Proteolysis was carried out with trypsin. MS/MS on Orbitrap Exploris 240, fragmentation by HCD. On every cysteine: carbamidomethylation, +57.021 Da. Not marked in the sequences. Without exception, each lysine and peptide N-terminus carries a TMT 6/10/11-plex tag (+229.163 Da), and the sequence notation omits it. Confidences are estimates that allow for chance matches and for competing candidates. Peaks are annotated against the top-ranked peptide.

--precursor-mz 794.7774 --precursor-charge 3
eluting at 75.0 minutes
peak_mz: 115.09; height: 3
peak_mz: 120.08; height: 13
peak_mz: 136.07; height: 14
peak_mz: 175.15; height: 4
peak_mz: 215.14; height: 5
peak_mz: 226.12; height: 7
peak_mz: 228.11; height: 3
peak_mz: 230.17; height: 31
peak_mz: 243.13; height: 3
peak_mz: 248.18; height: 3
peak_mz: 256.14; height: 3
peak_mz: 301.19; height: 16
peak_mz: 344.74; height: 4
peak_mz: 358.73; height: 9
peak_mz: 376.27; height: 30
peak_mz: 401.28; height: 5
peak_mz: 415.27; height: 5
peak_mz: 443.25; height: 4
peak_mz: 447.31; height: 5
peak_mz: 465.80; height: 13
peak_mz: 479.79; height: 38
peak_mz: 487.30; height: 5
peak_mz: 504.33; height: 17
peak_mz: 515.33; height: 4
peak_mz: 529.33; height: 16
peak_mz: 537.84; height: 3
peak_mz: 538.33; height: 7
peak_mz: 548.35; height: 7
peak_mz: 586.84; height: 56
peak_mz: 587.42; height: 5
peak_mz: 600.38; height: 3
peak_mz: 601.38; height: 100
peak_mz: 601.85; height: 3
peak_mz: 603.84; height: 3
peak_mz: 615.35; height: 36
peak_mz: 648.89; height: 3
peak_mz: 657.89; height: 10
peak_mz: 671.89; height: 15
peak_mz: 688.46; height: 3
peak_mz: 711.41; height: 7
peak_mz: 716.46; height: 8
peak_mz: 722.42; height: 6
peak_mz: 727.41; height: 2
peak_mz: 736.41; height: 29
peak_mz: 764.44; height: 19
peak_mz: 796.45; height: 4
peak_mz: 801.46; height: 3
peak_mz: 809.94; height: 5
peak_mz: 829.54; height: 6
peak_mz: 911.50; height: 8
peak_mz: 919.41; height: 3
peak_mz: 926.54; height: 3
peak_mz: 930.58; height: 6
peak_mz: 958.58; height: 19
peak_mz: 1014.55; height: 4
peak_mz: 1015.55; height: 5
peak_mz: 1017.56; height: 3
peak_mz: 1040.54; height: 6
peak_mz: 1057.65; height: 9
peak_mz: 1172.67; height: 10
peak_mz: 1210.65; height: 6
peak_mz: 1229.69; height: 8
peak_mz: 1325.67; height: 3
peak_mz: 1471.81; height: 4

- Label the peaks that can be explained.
  imm(F) (120.08), imm(Y) (136.07), int. EL-CO (215.14), int. PQ (226.12), whole tag (230.17), int. EL (243.13), y3 2+ (301.19), b2 2+ (358.73), y1 (376.27), b3 2+ (415.27), b4 2+ (479.79), y2-NH3 (487.30), y2 (504.33), b5 2+ (529.33), b6 2+ (586.84), b1 (587.42), y3 (601.38), b7 2+ (615.35), b8 2+ (671.89), a2 (688.46), b2 (716.46), b9-H2O 2+ (727.41), b9 2+ (736.41), y4 (764.44), b10 2+ (809.94), b3 (829.54), y5 (911.50), a4 (930.58), b4 (958.58), y6 (1040.54), b5 (1057.65), b6 (1172.67), y8 (1210.65), b7 (1229.69), y9 (1325.67), b9 (1471.81)

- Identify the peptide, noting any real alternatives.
  KELEVN[Deamidated]GIEFYPQK
Reliability: almost certain, 99%

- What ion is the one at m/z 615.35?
  m/z 615.35: b7 2+, the first 7 residues (KELEVNG), charge 2+.

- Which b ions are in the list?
  b1, b2, b3, b4, b5, b6, b7, b8, b9 and b10.